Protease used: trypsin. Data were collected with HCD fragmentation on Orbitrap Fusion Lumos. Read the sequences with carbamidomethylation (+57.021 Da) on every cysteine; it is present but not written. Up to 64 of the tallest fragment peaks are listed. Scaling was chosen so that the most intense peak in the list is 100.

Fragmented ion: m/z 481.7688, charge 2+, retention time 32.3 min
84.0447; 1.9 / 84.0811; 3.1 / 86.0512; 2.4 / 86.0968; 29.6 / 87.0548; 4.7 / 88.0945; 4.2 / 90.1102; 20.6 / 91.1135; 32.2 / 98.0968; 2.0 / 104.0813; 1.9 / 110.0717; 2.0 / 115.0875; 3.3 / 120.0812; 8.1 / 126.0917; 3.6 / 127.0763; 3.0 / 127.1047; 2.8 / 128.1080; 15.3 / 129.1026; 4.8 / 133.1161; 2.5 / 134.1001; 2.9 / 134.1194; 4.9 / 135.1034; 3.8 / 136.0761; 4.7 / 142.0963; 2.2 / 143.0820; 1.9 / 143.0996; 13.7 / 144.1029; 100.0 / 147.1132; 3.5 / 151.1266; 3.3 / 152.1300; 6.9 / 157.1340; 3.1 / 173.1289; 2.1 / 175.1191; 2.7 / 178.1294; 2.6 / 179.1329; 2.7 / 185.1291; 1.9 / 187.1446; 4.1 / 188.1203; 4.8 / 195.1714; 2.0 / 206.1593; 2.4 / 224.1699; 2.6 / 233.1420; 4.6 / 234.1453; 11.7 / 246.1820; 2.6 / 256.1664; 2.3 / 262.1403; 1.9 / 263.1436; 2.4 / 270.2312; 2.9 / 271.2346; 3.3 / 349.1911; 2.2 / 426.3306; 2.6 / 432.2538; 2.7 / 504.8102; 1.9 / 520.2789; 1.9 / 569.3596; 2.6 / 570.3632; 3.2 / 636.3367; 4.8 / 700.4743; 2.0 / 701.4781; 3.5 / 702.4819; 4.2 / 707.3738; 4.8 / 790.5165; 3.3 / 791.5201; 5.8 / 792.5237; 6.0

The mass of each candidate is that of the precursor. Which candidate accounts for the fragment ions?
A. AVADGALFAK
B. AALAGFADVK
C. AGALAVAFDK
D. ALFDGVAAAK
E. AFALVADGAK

AALAGFADVK (B).

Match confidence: high, 99%
Peak identities: 84.0811 [immonium K-NH3]; 86.0968 [immonium L/I]; 115.0875 [a2]; 120.0812 [immonium F]; 129.1026 [y1-H2O]; 143.0820 [b2]; 147.1132 [y1]; 246.1820 [y2]; 256.1664 [b3]; 636.3367 [y6]; 707.3738 [y7]